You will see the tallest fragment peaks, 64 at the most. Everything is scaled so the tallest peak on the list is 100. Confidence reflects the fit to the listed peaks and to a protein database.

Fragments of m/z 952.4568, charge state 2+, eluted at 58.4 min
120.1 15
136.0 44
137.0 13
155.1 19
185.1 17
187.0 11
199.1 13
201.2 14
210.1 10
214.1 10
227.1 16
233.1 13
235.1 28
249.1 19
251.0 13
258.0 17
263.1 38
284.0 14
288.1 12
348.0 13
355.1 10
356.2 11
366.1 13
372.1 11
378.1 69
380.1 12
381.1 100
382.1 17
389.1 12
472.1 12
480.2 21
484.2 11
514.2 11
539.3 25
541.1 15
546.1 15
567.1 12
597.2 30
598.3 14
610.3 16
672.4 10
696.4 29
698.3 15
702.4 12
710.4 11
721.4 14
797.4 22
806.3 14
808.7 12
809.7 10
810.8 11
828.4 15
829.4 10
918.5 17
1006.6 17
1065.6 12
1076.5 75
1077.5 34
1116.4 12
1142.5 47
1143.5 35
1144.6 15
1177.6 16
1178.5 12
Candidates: {"DFDYSVTPEEGALVPEK[+8.0142]": 0.99}
Modifications: a heavy SILAC label on K17
Calculated monoisotopic mass: 1902.8978 Da
Bond coverage: 10 of 16
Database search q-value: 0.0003
Protein: Oxysterol-binding protein homolog 4 (KES1, P35844)
Measured neutral mass: 1902.899 Da
Residues whose order the peaks leave open: D1-F2, S5-V6, P8-E10, G11-L13
Ion assignments:
imm F	120.1
imm Y	136.0
y1	155.1
a2	235.1
b2	263.1
y2	284.0
b3	378.1
y3	381.1
y3 isotope	382.1
y4	480.2
b4	541.1
b5-H2O	610.3
y7	721.4
b7	828.4
b7 isotope	829.4
y10	1076.5
y10 isotope	1077.5
y11	1177.6
y11 isotope	1178.5

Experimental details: The sample is from Saccharomyces cerevisiae. Sample details: material: chromatin fraction. Cleaved with trypsin. The peptide ions were fragmented by HCD; the mass spectrometer was Orbitrap Fusion. Fragments were measured at unit resolution, so match them within 0.5 m/z.